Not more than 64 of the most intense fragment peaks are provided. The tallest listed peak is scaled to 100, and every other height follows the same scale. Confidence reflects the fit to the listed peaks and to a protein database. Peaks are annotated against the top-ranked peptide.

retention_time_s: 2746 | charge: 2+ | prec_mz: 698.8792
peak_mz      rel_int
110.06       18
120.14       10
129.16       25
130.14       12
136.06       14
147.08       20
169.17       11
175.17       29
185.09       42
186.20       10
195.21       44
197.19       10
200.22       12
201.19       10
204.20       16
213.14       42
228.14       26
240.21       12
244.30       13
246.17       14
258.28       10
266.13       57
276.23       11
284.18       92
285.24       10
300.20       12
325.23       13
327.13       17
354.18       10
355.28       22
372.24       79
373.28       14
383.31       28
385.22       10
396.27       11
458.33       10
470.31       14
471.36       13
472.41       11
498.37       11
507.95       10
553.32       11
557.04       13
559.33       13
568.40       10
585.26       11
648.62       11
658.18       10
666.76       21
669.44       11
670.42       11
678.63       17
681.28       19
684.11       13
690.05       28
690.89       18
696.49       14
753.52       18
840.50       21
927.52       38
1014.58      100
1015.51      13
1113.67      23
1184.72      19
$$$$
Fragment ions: immonium H 110.06, y1 175.17, a2 185.09, b2-H2O 195.21, b2 213.14, y2-H2O 228.14, y2 246.17, b3-H2O 266.13, b3 284.18, a4 355.28, b4 383.31, b5 470.31, y4 472.41, y10++ 507.95, y5 559.33, parent-H2O++ 690.05, y6 696.49, y7 753.52, y8 840.50, y9 927.52, y10 1014.58, y10 M+1 1015.51, y11 1113.67, y12 1184.72
Rank 1: [Delta:H(2)C(2)]-VSAVSSSGHSLLAR
Confidence in the match: probable, 85%
Not ruled out: none of these, outside chance, 15%
Mods: an acetaldehyde adduct on the N-terminus; Explained intensity: 56%; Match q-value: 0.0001; Neutral mass: 1395.744 Da; Stretches of unproven order: V1-S2

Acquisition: The sample: organism: Salmonella enterica serovar Typhimurium; material: cells; medium: M9CA medium with glucose. Proteolysis: trypsin. The mass spectrometer used for acquisition was Orbitrap Fusion Lumos. Fragment tolerance: 0.5 m/z.